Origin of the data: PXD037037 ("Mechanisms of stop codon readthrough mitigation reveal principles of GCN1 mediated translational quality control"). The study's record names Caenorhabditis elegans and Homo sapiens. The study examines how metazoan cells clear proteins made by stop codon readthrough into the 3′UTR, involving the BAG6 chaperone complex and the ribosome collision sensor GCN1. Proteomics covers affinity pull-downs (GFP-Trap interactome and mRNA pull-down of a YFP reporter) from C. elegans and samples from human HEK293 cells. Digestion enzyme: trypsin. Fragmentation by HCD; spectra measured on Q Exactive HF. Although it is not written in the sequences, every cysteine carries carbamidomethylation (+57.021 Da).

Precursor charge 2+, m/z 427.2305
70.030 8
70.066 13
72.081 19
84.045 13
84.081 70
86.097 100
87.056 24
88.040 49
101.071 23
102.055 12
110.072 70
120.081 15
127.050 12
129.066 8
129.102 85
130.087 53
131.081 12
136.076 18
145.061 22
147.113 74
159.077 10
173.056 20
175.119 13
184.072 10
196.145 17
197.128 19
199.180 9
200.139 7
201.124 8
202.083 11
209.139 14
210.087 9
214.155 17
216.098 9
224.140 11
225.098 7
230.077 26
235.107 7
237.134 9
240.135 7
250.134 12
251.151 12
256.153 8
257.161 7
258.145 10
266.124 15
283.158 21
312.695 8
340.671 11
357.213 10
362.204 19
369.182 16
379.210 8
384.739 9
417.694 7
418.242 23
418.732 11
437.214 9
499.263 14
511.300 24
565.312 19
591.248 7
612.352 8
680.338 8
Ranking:
- NDIHQVK (0.90)
Mods: none
Elemental formula: C36H60N12O12
Calculated monoisotopic mass: 852.4454 Da
Precursor mass error: +1.3 ppm
Cleavages seen: 3 of 6
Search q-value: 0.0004
Species: Caenorhabditis elegans
Precursor neutral mass: 852.446 Da
Order taken from the database: N1-D2, H4-V6
Ions assigned:
* 147.113 = y1
* 511.300 = y4
* 256.153 = y4++
* 312.695 = y5++
* 230.077 = b2
* 129.102 = y1-H2O
* 130.087 = y1-NH3
* 357.213 = y3-NH3
* 591.248 = b5-NH3
* 87.056 = a1
* 202.083 = a2
* 379.210 = internal IHQ
* 72.081 = imm(V)
* 84.045 = imm(Q-NH3)
* 84.081 = imm(K-NH3)
* 86.097 = imm(L/I)
* 88.040 = imm(D)
* 101.071 = imm(Q)
* 110.072 = imm(H)